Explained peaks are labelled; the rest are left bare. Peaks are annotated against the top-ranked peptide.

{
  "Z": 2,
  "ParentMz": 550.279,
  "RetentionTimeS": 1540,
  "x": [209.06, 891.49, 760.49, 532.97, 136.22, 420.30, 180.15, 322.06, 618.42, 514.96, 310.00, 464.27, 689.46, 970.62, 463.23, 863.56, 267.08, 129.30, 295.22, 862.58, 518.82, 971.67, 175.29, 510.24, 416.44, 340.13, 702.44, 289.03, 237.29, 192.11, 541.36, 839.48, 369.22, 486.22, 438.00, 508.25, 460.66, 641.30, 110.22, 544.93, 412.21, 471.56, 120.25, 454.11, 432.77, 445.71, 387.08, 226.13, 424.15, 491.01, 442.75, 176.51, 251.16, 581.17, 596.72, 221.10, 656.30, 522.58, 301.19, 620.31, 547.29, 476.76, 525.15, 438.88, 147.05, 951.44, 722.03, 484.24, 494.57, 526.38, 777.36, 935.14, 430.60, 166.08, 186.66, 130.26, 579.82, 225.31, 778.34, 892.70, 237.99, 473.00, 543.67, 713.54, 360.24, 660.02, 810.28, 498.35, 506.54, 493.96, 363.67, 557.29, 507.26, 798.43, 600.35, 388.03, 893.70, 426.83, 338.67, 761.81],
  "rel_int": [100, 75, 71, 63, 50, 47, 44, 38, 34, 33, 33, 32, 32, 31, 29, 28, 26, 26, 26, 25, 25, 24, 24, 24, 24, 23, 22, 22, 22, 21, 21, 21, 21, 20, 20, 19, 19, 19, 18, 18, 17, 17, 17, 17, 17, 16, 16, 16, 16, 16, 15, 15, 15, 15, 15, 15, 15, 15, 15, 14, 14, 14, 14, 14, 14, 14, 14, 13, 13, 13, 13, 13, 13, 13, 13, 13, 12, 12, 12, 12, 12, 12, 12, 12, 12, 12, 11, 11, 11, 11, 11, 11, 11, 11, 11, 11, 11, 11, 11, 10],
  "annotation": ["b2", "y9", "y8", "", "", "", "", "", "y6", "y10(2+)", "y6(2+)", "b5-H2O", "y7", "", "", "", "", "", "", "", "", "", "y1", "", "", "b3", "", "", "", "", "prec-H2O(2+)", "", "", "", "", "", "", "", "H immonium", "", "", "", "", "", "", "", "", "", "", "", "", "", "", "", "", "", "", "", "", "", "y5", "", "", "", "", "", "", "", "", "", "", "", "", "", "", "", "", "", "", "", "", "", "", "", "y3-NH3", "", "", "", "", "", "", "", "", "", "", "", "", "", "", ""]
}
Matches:
1. AHMAAAGLAMR [near certain]
Share of listed intensity explained: 25%
Bonds covered: 7 of 10
Organism: Methylorubrum extorquens
Neutral mass: 1098.543 Da
Order not shown by the fragments: G7-M10

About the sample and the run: This one is from Methylorubrum extorquens PA1. Sample conditions: strain: PA1; material: bacterial cells. The proteins were cleaved with trypsin. Instrument: Orbitrap Fusion; fragmentation: HCD. Fragment m/z values are accurate only to about 0.5.